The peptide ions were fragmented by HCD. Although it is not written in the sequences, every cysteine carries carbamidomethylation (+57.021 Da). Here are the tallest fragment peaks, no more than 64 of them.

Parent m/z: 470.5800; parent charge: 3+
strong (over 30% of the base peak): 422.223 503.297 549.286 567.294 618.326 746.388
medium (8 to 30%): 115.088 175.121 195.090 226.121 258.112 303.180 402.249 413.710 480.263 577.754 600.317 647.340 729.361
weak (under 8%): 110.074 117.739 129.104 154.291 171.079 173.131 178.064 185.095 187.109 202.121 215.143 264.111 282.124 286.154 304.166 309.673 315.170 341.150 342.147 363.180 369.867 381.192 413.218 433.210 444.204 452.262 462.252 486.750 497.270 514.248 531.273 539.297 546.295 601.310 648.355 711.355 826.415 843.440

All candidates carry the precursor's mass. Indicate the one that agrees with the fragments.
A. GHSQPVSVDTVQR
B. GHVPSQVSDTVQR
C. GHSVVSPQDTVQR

GHSVVSPQDTVQR, listed as C. Matching b and y ions: 7 for A, 6 for B and 13 for C.

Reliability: very high
Matched peaks: 618.326 y5, 503.297 y4, 567.294 b6, 422.223 y7++, 549.286 b6-H2O, 746.388 y6, 413.710 y7-NH3++, 729.361 y6-NH3, 402.249 y3, 226.121 int(PQ), 303.180 y2, 195.090 b2, 175.121 y1, 480.263 b5, 600.317 y5-H2O, 381.192 b4, 843.440 y7, 341.150 int(PQD), 363.180 b4-H2O, 462.252 b5-H2O, 282.124 b3, 413.218 y7-H2O++, 286.154 y2-NH3, 264.111 b3-H2O, 539.297 a6, 826.415 y7-NH3, 185.095 int(SP), 187.109 int(SV), 110.074 imm. H